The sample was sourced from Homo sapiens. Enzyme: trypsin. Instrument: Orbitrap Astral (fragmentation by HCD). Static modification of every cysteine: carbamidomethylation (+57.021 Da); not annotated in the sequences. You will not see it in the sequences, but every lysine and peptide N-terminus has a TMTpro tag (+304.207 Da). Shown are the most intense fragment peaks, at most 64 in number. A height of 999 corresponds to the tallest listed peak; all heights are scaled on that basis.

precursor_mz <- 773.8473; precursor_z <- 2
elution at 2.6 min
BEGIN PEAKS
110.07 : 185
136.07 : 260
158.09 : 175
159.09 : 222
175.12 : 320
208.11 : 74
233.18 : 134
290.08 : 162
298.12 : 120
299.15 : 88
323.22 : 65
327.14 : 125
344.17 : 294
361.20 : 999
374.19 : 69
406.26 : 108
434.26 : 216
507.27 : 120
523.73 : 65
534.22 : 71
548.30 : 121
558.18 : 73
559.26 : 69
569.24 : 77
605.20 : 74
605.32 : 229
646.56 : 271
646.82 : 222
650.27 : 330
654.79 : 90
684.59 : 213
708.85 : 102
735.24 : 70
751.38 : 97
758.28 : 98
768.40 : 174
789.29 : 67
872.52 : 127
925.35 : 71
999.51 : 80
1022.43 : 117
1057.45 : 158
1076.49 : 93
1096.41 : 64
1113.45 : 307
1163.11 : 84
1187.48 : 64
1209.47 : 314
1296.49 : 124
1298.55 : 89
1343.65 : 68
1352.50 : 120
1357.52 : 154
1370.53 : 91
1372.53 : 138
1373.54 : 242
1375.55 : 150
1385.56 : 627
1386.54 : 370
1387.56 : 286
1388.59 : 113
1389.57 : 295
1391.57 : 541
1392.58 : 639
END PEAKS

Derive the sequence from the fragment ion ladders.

The 2+ precursor at m/z 773.8473 corresponds to a neutral mass of 1545.680 Da.

Starting from water plus a proton (19.018), the y series reads from the C-terminus:
y1 175.12: +156.10 = R
y2 361.20: +186.08 = W
y4 650.27: +289.07 = a gap that fits C(+57.02) + E (order open)
y? 1113.45: +463.18 = an unassigned stretch
Remaining mass between the last y ion and MH+: 433.24 = E with the terminal +304.21

b series, N-terminal end first, starting from the mass of a proton (1.007):
b1 434.26: +433.25 = E with the terminal +304.21
b2 548.30: +114.04 = N
b3 605.32: +57.02 = G
b? 1057.45: +452.13 = an unassigned stretch
From: last b ion; to: whole peptide (MH+ - H2O); difference: 471.23 = an unassigned stretch

The complement of y 650.27 lies 292.10 from b 605.32: a gap that fits E + Y (order open)
The complement of y 650.27 lies 160.03 from b 1057.45: C(+57.02)
The complement of y 361.20 lies 129.04 from b 1057.45: E

These singly charged ions give only part of the sequence: ENG<gap 292.10>CEWR.

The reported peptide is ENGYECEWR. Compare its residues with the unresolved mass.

292.10 Da is YE, whose residues add up to 292.106.
Whole peptide: calculated 1545.684 Da, measured 1545.680.

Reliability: confident
Labelled peaks:
ion	m/z
immonium Y	136.07
y(1)-NH3	158.09
immonium W	159.09
y(1)	175.12
y(2)-NH3	344.17
y(2)	361.20
a(1)	406.26
b(1)	434.26
b(2)	548.30
ECEW internal	605.20
b(3)	605.32
y(4)	650.27
y(6)-NH3	925.35
b(6)	1057.45
y(8)-NH3	1096.41
y(8)	1113.45